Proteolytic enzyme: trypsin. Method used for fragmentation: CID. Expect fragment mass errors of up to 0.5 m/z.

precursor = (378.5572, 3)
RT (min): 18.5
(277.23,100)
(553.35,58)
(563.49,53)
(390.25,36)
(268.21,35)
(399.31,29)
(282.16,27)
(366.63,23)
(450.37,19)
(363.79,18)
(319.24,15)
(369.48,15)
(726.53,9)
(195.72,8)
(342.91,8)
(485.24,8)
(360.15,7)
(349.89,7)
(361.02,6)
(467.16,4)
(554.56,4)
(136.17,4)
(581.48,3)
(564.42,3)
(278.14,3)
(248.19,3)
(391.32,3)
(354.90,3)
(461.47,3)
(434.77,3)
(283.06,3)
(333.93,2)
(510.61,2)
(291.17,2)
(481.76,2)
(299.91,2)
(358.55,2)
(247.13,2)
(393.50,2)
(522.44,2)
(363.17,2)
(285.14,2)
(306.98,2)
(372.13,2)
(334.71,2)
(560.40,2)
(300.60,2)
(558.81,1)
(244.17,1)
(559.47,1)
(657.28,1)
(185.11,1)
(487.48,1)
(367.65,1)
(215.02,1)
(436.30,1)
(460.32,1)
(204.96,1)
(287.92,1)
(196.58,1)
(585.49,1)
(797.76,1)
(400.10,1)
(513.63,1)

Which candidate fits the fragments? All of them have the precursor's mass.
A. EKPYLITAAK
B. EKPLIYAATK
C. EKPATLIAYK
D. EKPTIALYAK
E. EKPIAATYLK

B fits best. Ion matches (b and y): 3 for A, 10 for B, 2 for C, 4 for D and 3 for E.

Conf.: 0.99
Interpreted peaks:
Imm-Y: 136.17
y4++: 195.72
y2: 248.19
y5-H2O++: 268.21
y5++: 277.23
b5-H2O++: 282.16
b5++: 291.17
y3: 319.24
y6++: 333.93
b6-H2O++: 363.79
y4: 390.25
y4 iso1: 391.32
b7-H2O++: 399.31
b4-H2O: 450.37
y5: 553.35
b5-H2O: 563.49
b5: 581.48
b6-H2O: 726.53